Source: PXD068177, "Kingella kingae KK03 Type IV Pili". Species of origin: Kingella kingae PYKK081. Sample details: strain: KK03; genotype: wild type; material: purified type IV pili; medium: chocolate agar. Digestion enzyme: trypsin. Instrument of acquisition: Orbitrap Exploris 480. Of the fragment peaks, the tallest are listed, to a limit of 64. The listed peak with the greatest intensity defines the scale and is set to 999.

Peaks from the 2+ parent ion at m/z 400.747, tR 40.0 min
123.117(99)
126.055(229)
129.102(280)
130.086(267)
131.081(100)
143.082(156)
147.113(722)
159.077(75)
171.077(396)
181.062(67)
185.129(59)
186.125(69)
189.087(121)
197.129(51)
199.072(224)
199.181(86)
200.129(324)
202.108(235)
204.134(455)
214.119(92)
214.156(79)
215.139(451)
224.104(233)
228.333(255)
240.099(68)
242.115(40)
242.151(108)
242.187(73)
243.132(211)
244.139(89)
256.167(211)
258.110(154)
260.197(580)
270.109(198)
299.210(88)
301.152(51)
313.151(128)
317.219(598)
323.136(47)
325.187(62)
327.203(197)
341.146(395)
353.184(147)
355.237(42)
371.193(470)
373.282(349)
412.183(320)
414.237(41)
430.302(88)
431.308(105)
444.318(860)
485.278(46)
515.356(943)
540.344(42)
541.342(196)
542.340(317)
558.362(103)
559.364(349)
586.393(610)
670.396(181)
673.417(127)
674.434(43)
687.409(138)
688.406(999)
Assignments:
147.11: y1 +K
204.13: y2 +G
317.22: y3 +I
430.30: y4 +I
558.36: y5 +Q
687.41: y6 +E
243.13: b2 +IE
371.19: b3 +Q
129.10: y1-H2O
130.09: y1-NH3
186.13: y2-H2O
299.21: y3-H2O
353.18: b3-H2O
215.14: a2
355.24: int. QII
Best hit: IEQIIGK
Certainty: 0.99
Chemical formula: C36H65N9O11
Share of listed intensity explained: 28%
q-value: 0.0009
Measured neutral mass: 799.479 Da
Stretches of unproven order: none
Another precursor seems to contribute: ESAAALIK (2+, m/z 401.74): y2 260.20, y3 373.28, y4 444.32, y5 515.36, y6 586.39